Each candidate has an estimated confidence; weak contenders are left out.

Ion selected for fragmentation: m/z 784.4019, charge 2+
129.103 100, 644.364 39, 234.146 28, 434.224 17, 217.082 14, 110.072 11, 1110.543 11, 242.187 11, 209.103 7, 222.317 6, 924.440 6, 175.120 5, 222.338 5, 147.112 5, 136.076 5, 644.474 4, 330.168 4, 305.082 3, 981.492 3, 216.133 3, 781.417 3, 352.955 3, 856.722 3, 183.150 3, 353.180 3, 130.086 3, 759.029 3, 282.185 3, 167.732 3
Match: TDLKEEAHPIAESK
Probability: 99%
Modified residues: none | Formula: C67H110N18O25 | Calculated monoisotopic mass: 1566.7890 Da | Mass error: +0.2 ppm | Intensity explained: 84% | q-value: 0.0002 | Source protein: AMP-activated protein kinase glycogen-binding domain-containing protein (SMACR_07073, A0A8S8ZLW7) | Order not fixed by the main ion series: T1-D2, E6-A7, P9-I10, A11-E12
Fragment assignments: 110.072 (H immonium), 129.103 (y1-H2O+), 130.086 (y1-NH3+), 147.112 (y1+), 209.103 (internal-AH), 216.133 (y2-H2O+), 217.082 (b2+), 234.146 (y2+), 242.187 (internal-LK), 330.168 (b3+), 434.224 (y4+), 644.364 (y6+), 781.417 (y7+), 924.440 (b8+), 981.492 (y9+), 1110.543 (y10+)

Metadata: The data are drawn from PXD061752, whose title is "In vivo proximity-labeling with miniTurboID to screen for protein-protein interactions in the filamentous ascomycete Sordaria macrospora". Sample organism: Sordaria macrospora. Experimental condition: material: mycelium, biotin affinity-enriched proteins; medium: Biomalt maize medium. Protease: trypsin. Mass spectrometer: Q Exactive HF. Fragment peaks have been charge-reduced to 1+ wherever their charge could be determined.